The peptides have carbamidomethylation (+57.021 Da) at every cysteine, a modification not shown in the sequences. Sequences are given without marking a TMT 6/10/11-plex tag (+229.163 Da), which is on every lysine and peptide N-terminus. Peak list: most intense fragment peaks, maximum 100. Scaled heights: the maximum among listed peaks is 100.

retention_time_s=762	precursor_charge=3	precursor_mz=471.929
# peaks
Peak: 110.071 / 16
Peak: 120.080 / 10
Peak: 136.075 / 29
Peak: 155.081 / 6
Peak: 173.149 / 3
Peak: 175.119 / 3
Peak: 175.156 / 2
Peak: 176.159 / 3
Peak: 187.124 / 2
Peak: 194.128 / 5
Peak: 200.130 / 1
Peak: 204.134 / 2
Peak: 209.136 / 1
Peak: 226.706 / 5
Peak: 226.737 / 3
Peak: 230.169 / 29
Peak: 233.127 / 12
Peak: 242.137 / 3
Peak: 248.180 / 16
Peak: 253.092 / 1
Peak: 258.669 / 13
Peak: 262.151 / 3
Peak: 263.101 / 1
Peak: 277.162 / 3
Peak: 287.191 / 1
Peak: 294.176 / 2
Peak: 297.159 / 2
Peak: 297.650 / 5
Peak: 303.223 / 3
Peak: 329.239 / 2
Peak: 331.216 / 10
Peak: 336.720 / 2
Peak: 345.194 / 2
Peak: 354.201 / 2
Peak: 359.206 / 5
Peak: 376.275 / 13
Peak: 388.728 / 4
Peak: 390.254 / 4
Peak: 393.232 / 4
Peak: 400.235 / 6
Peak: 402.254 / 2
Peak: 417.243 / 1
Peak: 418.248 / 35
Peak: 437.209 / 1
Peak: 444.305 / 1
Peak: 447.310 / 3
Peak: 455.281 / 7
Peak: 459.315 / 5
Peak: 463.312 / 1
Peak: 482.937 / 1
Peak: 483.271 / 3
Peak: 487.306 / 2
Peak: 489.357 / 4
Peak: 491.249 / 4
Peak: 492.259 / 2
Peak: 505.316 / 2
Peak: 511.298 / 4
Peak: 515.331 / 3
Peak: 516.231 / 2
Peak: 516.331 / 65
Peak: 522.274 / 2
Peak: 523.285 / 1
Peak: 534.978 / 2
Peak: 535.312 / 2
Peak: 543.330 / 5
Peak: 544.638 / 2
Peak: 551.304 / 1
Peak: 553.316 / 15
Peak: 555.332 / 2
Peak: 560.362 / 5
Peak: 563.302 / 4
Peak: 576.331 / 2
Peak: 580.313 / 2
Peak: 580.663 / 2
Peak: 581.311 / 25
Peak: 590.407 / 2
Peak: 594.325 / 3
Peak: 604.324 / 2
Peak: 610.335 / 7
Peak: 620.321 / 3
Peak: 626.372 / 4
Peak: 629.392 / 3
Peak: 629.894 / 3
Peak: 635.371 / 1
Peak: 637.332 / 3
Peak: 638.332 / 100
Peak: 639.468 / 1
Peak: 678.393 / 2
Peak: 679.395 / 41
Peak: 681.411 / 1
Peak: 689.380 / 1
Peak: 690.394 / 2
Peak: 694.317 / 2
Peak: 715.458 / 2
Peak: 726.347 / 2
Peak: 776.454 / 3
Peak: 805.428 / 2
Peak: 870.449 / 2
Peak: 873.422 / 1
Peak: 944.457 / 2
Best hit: TSYGPYGT(-h2o)K (90%)
Intensity explained: 64%; Bond coverage: 8 of 8; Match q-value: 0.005; Measured neutral mass: 1412.765 Da
Identified fragments:
ion	m/z
Y immonium	136.08
int. GP	155.08
whole tag	230.17
y3^2	258.67
a1	303.22
b1	331.22
y1	376.28
y5^2	388.73
a2	390.25
b2-18	400.24
y6^2	417.24
b2	418.25
y2	459.32
y3	516.33
a3	553.32
b3-18	563.30
b3	581.31
a4	610.34
b4-18	620.32
b4	638.33
y4	679.40
y5	776.45

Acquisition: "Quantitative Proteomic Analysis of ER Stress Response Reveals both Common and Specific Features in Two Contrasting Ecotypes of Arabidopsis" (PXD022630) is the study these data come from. Source species: Arabidopsis thaliana. Recorded for this sample: material: whole seedlings. Protease for the digest: trypsin. Instrument: Q Exactive (fragmentation by HCD).